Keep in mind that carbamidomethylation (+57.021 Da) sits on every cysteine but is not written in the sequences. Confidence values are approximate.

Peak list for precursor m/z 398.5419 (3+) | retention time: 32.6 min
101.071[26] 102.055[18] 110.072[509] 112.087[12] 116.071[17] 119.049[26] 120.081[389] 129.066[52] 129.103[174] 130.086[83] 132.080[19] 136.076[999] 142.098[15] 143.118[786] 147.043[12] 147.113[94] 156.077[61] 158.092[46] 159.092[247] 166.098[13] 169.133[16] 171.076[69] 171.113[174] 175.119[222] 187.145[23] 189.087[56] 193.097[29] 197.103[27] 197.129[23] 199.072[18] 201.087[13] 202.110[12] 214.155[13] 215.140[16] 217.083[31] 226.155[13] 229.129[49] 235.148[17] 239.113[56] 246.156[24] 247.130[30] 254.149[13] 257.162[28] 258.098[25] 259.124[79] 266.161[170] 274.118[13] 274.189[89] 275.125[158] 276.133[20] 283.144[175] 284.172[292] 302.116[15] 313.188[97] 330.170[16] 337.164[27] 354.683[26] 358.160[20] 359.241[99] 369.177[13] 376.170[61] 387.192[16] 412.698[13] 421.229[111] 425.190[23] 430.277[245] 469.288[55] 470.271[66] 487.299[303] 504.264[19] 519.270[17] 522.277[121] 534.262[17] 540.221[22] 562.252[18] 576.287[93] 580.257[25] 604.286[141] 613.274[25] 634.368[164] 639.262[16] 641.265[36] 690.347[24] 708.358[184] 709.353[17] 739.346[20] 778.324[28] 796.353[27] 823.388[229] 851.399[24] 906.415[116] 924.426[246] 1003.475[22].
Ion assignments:
imm(H): 110.072
a_2: 129.103
y_1-17: 130.086
y_1: 147.113
imm(W): 159.092
y_2-18: 266.161
y_2: 284.172
y_5^2+: 354.683
y_3: 421.229
internal WTH: 425.190
y_4-18: 504.264
y_8^2+: 519.270
y_4: 522.277
internal DWTH: 540.221
internal WTHH: 562.252
y_5-18: 690.347
y_5: 708.358
y_6: 823.388
y_7-18: 906.415
y_7: 924.426
Leading candidate: VGLTDWTHHK 95%
Modified residues: none | Molecular formula: C54H80N16O15 | Calculated monoisotopic mass: 1192.5989 Da | From protein: ABC transporter ATP-binding protein (TPE_1914, S6A0V6) | Neutral mass: 1192.604 Da | Residues the ladder does not order: V1-G2

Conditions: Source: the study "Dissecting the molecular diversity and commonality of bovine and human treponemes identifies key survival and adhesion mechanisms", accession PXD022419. Sample conditions: organism: Treponema pedis; material: cell pellet. The digestion used trypsin. Recorded on Q Exactive.